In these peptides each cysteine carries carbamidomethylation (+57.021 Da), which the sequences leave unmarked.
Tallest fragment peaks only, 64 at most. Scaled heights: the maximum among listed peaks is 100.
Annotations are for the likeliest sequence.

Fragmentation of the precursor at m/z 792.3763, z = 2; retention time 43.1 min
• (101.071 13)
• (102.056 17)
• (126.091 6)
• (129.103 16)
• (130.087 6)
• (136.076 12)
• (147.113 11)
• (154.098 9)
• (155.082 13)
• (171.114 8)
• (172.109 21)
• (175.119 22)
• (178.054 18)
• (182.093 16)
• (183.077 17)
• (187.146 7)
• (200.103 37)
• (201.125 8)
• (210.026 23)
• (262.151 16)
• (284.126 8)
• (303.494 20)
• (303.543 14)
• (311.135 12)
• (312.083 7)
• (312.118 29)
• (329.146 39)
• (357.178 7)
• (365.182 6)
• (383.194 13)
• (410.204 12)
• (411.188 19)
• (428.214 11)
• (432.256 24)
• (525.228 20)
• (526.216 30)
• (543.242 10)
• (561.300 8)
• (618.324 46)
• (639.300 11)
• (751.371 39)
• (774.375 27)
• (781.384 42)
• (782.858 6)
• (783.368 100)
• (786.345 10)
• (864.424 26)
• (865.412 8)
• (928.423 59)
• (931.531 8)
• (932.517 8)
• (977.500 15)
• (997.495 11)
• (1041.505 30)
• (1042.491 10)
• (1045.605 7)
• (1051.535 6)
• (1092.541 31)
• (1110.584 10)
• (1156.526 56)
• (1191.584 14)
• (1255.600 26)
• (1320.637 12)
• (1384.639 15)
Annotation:
101.071	a1
102.056	Imm-E
136.076	Imm-Y
171.114	int(GI)
172.109	a2
175.119	y1
182.093	b2-H2O
183.077	b2-NH3
200.103	b2
201.125	int(IS)
262.151	y2
311.135	b3-H2O
312.118	b3-NH3
329.146	b3
357.178	int(GEGI)
410.204	b4-H2O
411.188	b4-NH3
428.214	b4
432.256	y4
525.228	b5-H2O
526.216	b5-NH3
543.242	b5
561.300	y5
618.324	y6
639.300	b6-NH3
781.384	y7
783.368	p-H2O^2
864.424	y8-CH4SO
928.423	y8
977.500	y9-CH4SO
1041.505	y9
1092.541	y10-CH4SO
1156.526	y10
1255.600	y11
1320.637	y12-CH4SO
1384.639	y12
Sequence: QAEVDIM[Oxidation]YGEGISR, 99%
Modifications: oxidation on M7 | Calculated mass: 1582.7297 Da | Share of listed intensity explained: 72% | Bonds covered: 11 of 13 | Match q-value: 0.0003 | Source protein: Protein RecA (recA, A0ABT6TJW0) | Position in protein: 255-268 | Residues whose order the peaks leave open: Q1-A2, G11-I12

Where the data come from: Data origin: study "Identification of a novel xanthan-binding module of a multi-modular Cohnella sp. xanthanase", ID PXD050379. Sampled organism(s): Cohnella sp. Experimental condition: strain: 56 VKM B-36720; genome: JAZDQE000000000; material: culture supernatant (secretome); extract: in-gel tryptic digest. The digest was prepared with trypsin. Recorded with HCD fragmentation (instrument: Q Exactive HF).